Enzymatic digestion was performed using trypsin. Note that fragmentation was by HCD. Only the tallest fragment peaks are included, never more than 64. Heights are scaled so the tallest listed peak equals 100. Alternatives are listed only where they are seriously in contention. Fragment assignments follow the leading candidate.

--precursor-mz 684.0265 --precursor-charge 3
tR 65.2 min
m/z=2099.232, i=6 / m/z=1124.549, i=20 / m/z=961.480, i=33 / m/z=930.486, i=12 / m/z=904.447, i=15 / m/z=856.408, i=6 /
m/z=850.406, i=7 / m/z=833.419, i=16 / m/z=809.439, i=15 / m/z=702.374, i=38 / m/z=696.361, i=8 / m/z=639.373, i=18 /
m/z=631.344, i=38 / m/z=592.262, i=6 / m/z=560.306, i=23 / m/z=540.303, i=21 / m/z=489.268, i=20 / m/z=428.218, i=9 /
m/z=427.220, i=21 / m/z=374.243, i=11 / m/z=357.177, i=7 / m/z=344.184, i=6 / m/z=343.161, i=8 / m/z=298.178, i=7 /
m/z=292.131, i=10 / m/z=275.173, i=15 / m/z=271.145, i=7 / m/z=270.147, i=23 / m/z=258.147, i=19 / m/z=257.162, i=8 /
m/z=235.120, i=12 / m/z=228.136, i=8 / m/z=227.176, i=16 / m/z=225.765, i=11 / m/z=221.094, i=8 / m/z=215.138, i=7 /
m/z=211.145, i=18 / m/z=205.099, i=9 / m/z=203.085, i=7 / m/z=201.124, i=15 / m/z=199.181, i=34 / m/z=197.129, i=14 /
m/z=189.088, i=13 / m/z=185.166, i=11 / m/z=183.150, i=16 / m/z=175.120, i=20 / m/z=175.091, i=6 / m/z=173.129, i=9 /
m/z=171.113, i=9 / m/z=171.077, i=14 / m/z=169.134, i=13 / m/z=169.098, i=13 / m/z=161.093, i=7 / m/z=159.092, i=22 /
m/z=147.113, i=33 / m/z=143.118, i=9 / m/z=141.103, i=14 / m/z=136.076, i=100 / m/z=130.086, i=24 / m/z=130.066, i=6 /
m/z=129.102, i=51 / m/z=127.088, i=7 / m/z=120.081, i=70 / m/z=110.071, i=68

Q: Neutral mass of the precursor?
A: 2049.058 Da, i.e. (m/z − 1.00728) × 3.

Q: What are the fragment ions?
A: 129.102 y1-H2O, 130.086 y1-NH3, 136.076 imm. Y, 147.113 y1, 161.093 a2, 169.134 internal VP-CO, 171.077 b2-H2O, 173.129 internal VT-CO, 175.091 internal AM-CO, 189.088 b2, 197.129 internal VP, 201.124 internal VT, 203.085 internal AM, 221.094 internal YG, 228.136 internal VQ, 257.162 y2-H2O, 258.147 y2-NH3, 270.147 b3-H2O, 275.173 y2, 292.131 internal YGA, 298.178 internal PVT, 343.161 internal DVQ, 344.184 internal TEI, 357.177 internal AADV, 374.243 y3, 427.220 internal PVTE, 489.268 y4, 540.303 internal PVTEI, 560.306 y5, 631.344 y6, 639.373 internal PVTEIV, 696.361 b7-H2O, 702.374 y7, 809.439 b8-H2O, 833.419 y8, 961.480 y10, 1124.549 y11

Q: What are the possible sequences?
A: TSVPVTEIVYGAMAAADVQK (highly likely, 90%)